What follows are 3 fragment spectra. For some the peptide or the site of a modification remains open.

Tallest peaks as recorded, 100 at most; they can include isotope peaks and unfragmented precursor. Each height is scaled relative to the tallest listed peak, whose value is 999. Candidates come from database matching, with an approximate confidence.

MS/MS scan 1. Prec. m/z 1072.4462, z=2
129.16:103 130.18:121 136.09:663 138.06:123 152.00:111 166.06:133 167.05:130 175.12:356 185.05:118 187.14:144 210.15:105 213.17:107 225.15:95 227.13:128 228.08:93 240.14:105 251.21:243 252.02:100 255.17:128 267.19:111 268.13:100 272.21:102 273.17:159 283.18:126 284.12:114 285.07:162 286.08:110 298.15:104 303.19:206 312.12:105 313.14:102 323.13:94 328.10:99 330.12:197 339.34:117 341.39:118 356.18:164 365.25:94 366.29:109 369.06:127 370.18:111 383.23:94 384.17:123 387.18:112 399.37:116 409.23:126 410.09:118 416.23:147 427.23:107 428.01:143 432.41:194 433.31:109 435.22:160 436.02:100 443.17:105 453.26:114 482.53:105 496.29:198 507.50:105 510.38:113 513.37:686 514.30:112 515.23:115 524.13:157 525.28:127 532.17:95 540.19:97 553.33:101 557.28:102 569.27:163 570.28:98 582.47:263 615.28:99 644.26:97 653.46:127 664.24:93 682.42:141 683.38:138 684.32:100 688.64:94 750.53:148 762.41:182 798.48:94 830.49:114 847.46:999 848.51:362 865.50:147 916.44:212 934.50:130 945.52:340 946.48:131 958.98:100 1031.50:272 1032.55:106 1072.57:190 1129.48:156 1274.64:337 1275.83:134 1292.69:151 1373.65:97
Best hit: NSAGGTS(ph)VGWDSPPAS(ph)PLQR
Confidence: toss-up, 55%
Other candidates: NSAGGT(ph)SVGWDSPPAS(ph)PLQR (toss-up, 40%)
Too few site-determining ions to place the modification firmly.
Interpreted peaks for the first candidate:
847.46 → y8-H3PO4
513.37 → y4
175.12 → y1
945.52 → y8
582.47 → y5-H3PO4
303.19 → y2
496.29 → y4-NH3
330.12 → b4
273.17 → b3
1292.69 → y12-H3PO4
750.53 → y7-H3PO4
416.23 → y3
946.48 → y8 isotope
934.50 → y9-H3PO4
255.17 → b3-H2O
653.46 → y6-H3PO4
185.05 → b2-NH3
387.18 → b5
514.30 → y4 isotope
1032.55 → y9
312.12 → b4-H2O
557.28 → b7-H3PO4
1373.65 → y12-NH3

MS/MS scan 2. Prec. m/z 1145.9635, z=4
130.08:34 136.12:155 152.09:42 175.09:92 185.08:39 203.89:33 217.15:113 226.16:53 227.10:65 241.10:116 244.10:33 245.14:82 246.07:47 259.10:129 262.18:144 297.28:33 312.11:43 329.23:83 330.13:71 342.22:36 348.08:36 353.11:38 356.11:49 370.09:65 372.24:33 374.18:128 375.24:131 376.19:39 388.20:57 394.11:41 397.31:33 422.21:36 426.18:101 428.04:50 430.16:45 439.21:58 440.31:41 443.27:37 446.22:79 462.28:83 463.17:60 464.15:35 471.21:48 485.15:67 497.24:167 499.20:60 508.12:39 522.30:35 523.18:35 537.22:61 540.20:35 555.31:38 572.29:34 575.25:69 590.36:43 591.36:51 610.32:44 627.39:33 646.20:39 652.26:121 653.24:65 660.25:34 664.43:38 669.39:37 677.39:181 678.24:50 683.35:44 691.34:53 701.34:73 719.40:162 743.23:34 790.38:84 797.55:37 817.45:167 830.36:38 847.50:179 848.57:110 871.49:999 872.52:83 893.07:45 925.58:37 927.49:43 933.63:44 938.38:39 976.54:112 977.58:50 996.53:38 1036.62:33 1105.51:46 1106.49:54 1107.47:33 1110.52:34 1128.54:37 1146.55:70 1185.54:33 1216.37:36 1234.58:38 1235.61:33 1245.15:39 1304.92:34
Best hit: no confident match

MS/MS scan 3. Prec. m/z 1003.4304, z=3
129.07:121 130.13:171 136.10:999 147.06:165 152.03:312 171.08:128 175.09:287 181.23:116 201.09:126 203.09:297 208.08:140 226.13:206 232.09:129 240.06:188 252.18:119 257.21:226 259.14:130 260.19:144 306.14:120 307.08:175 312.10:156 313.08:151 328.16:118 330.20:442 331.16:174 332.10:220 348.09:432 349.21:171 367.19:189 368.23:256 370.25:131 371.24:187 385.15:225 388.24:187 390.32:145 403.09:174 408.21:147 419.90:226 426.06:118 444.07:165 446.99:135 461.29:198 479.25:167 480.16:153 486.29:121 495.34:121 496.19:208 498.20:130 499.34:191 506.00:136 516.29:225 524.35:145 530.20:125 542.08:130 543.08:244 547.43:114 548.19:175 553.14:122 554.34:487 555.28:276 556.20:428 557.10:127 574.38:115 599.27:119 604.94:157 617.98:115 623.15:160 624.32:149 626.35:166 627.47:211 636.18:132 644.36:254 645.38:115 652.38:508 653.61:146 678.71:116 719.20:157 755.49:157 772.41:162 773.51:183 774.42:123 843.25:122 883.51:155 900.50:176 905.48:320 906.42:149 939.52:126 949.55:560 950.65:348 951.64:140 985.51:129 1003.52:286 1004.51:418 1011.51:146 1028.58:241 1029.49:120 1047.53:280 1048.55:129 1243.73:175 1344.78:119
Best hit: MAEESSSSSSSSS(ph)PTAATSQQQQQQQLK
Confidence: long shot, 25%
Other candidates: MAEESSSS(ph)SSSSSPTAATSQQQQQQQLK (long shot, 10%); MAEESSSSS(ph)SSSSPTAATSQQQQQQQLK (long shot, 10%); MAEESSS(ph)SSSSSSPTAATSQQQQQQQLK (long shot, 10%); another sequence or form (toss-up, 45%)
Too few site-determining ions to place the modification firmly.
Interpreted peaks for the first candidate:
203.09 → b2
175.09 → a2
644.36 → y5
1028.58 → y8
516.29 → y4
332.10 → b3
371.24 → y3-NH3
388.24 → y3
900.50 → y7
1243.73 → y10
548.19 → b5
626.35 → y5-H2O
147.06 → y1
772.41 → y6
883.51 → b18²⁺ or y7-NH3
1011.51 → y8-NH3
260.19 → y2
370.25 → y3-H2O
530.20 → b5-H2O
129.07 → y1-H2O
1029.49 → y8 isotope
1344.78 → y11
645.38 → y5 isotope

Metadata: The specimen is from Mus musculus. The peptides were measured on Orbitrap Fusion Lumos. Fragments were measured at unit resolution, so match them within 0.5 m/z.